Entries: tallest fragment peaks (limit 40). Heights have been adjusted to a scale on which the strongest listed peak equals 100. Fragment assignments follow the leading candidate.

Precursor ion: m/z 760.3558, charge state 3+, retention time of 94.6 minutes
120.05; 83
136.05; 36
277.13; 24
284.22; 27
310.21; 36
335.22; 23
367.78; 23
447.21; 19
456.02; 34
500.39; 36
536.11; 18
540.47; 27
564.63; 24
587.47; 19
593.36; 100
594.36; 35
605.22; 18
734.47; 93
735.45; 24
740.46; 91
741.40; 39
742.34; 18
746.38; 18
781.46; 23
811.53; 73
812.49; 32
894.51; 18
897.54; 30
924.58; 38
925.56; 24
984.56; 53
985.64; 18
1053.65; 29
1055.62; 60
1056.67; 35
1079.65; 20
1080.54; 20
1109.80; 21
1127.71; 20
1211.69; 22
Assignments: y2+ +YK = 310.21, y5+ +PAD = 593.36, y6+ +F = 740.46, y7+ +A = 811.53, y8+ +I = 924.58, y9+ +E = 1053.65, b3+ +NGY = 335.22, b7+ = 781.46, b8+ +I = 894.51, b10+ +NA = 1079.65, b10++ = 540.47, imm F = 120.05, imm Y = 136.05, y5+ iso1 = 594.36, y6+ iso1 = 741.40, y7+ iso1 = 812.49, y8+ iso1 = 925.56
Candidates:
1. NGYTDTEINAFEIAFPADYK 99%
Theoretical neutral mass: 2278.0430 Da; Precursor mass error: +1.1 ppm; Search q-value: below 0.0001; Taxon: Toxoplasma gondii; Precursor neutral mass: 2278.046 Da

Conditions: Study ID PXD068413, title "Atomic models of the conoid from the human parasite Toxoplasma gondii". Sample species: Toxoplasma gondii. Enzyme: trypsin. For these measurements the instrument was Orbitrap Eclipse. Low-resolution MS/MS; allow 0.5 m/z on fragment masses.